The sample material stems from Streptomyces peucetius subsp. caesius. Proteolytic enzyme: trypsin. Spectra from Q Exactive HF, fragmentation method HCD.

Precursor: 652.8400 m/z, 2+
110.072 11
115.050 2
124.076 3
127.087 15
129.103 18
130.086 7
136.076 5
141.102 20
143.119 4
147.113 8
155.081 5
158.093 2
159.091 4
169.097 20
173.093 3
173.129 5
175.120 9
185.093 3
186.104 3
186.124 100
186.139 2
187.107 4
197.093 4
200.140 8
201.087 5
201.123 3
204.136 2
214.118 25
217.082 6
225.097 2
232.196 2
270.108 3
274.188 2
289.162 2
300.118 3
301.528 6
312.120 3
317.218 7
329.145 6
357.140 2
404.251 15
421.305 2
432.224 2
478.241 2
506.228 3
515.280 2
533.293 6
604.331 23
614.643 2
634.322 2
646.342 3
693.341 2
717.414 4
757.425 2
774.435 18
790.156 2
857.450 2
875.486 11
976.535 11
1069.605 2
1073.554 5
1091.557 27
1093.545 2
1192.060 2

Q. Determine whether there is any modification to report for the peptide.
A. No, none to report.

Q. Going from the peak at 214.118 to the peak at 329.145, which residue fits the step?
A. Spacing 115.027 -> aspartate (D), residue mass 115.027.

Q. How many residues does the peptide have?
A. Residue count: 13.

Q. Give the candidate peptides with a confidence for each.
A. NVDTTGIAESGLK (firm, 99%)

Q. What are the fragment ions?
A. {"y1 +K": 147.113, "y3 +GL": 317.218, "y4 +S": 404.251, "y5 +E": 533.293, "y6 +A": 604.331, "y7 +I": 717.414, "y8 +G": 774.435, "y9 +T": 875.486, "y10 +T": 976.535, "y11 +D": 1091.557, "b2 +NV": 214.118, "b3 +D": 329.145, "y1-H2O": 129.103, "y1-NH3": 130.086, "y5-H2O": 515.280, "y11-H2O": 1073.554, "b2-NH3": 197.093, "b3-NH3": 312.120, "a2": 186.124, "int. AE-CO": 173.093, "int. AE": 201.087, "int. DT": 217.082}

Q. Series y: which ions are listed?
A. y1, y3, y4, y5, y6, y7, y8, y9, y10 and y11.